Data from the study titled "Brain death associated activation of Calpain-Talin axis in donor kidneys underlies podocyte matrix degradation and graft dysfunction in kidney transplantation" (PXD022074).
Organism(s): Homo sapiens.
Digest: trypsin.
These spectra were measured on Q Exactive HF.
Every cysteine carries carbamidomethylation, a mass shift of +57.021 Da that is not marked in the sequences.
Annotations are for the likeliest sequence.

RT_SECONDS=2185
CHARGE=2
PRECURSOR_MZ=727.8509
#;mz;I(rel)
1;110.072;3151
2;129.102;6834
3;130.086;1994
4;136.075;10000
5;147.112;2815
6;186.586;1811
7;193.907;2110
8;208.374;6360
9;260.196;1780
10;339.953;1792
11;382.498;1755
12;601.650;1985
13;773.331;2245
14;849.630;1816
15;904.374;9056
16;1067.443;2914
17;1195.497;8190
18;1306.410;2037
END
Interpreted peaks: 147.112 is y1, 260.196 is y2, 773.331 is b7, 904.374 is b8, 1067.443 is b9, 1195.497 is b10, 129.102 is y1-H2O, 130.086 is y1-NH3, 136.075 is imm(Y)
Best match: [Acetyl]-SRAEAESMYQIK
Estimated confidence: 30%
Precursor neutral mass: 1453.687 Da